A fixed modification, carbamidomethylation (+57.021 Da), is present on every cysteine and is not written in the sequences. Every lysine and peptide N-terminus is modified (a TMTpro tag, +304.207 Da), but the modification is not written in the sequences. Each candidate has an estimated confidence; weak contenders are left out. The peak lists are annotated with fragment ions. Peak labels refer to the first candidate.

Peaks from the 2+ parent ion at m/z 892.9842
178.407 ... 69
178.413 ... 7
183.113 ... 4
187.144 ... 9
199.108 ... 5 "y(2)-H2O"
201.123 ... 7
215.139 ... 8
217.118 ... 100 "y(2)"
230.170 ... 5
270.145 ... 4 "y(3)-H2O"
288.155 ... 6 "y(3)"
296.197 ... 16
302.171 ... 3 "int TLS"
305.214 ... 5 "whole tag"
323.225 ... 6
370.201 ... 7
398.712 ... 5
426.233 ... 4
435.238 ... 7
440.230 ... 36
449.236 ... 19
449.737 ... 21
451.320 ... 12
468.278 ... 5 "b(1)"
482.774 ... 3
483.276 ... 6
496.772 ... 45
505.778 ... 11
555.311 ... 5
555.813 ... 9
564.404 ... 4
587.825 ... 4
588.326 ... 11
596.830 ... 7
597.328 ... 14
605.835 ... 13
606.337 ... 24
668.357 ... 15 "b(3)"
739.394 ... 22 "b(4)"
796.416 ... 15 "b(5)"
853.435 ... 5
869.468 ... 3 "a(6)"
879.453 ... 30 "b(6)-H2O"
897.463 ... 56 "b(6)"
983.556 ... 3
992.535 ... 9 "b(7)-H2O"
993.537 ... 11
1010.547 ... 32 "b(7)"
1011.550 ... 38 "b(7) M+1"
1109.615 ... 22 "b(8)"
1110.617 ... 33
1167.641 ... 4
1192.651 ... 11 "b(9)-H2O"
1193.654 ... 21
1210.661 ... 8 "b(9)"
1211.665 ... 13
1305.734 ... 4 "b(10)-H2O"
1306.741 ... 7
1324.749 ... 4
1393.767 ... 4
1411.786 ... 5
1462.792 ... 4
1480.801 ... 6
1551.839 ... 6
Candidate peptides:
  YEAAGTLVTLSSAPT | secure, 99%
Modifications: only the fixed ones
Elemental formula: C73[13C]7H130N16[15N]2O27
Calculated monoisotopic mass: 1783.9528 Da
Precursor error: +0.6 ppm
Share of listed intensity explained: 43%
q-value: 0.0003
Protein match: Coatomer subunit beta (COPB1, P53618)
Protein's organism: Homo sapiens
Neutral mass: 1783.954 Da
Order not fixed by the main ion series: E2-A3, L10-S12, P14-T15

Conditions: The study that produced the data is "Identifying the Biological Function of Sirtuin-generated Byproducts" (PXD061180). The sample was prepared from Homo sapiens. The sample: strain: HCT116; material: cell lysate; extract: soluble fraction after 48-58 °C heat gradient; multiplexed treatments: water control, O-acetyl-ADP-ribose, ADP-ribose, nicotinamide, NAD, AMP (1 mM each). Peptides were produced with trypsin as the protease. Instrument = Orbitrap Fusion Lumos; fragmentation = HCD.